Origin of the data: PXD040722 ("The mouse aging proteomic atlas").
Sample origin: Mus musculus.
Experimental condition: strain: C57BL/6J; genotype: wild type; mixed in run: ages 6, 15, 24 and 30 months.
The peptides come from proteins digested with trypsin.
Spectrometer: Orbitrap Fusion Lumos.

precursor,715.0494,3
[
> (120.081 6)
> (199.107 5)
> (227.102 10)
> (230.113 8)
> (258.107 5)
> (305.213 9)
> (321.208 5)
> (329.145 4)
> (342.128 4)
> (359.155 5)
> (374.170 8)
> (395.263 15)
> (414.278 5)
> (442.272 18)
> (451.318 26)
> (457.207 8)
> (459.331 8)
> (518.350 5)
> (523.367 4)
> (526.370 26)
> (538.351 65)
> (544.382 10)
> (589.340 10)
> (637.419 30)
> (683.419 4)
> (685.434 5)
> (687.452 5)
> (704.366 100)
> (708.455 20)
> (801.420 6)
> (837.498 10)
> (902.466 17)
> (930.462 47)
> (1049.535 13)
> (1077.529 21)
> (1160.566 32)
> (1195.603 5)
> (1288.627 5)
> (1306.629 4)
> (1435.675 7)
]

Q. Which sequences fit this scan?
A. (+304.21)-HFDPEFTQEAVSK(+304.21) (prob. 99%)

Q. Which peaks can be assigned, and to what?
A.
451.32,y1
538.35,y2
637.42,y3
708.46,y4
837.50,y5
442.27,b1
589.34,b2
704.37,b3
801.42,b4
930.46,b5
1077.53,b6
1306.63,b8
1435.68,b9
1160.57,b7-H2O
1288.63,b8-H2O
414.28,a1
902.47,a5
1049.54,a6
199.11,internal PE-CO
227.10,internal PE
230.11,internal TQ
258.11,internal QE
329.15,internal QEA
342.13,internal DPE
359.16,internal TQE
374.17,internal PEF
120.08,imm F
305.21,tag ion

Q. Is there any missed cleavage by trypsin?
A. No missed cleavages.

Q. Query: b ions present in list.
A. b1, b2, b3, b4, b5, b6, b8 and b9.

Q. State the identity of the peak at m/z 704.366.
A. The peak at m/z 704.366 comes from b3, that is, the first 3 residues (HFD), charge 1+.